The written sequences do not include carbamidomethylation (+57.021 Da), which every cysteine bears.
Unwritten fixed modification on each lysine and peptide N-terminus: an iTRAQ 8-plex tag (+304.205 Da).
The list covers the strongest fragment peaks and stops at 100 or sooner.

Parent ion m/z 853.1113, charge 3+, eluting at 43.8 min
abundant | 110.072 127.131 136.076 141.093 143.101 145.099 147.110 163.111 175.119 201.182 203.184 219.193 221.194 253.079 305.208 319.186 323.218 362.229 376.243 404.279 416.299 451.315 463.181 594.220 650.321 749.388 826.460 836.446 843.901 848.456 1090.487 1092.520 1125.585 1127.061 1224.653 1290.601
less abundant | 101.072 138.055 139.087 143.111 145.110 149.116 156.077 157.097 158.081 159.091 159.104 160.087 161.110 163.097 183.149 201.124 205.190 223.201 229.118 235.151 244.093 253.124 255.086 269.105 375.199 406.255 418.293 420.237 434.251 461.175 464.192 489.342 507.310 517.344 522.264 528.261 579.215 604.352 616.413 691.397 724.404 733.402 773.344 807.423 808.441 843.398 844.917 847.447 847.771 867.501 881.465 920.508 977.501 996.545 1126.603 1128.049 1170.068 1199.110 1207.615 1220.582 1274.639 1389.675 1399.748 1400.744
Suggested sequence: GCQVVEDQLVEEMKER
Est. probability: 99%
Modified residues: only the fixed ones
Calculated monoisotopic mass: 2556.3137 Da
Share of listed intensity explained: 17%
Cleavages seen: 13 of 15
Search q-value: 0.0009
Precursor neutral mass: 2556.312 Da
Order not fixed by the main ion series: M13-E15
Fragment ions: y1 175.119, y4 867.501, y4^2 434.251, y5 996.545, y6 1125.585, y7 1224.653, y9^2 733.402, b1 362.229, b2 522.264, b3 650.321, b4 749.388, b5 848.456, b6 977.501, b7 1092.520, b8 1220.582, y7-NH3 1207.615, y9-H2O^2 724.404, p-NH3^3 847.447, imm Q 101.072

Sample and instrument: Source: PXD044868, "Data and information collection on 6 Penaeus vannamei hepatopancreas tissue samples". The sample was prepared from Penaeus vannamei. The sample: material: hepatopancreas; treatment: white spot syndrome virus infection; time: 12 h post infection. Proteolytic enzyme: trypsin. Instrument of acquisition: Q Exactive HF.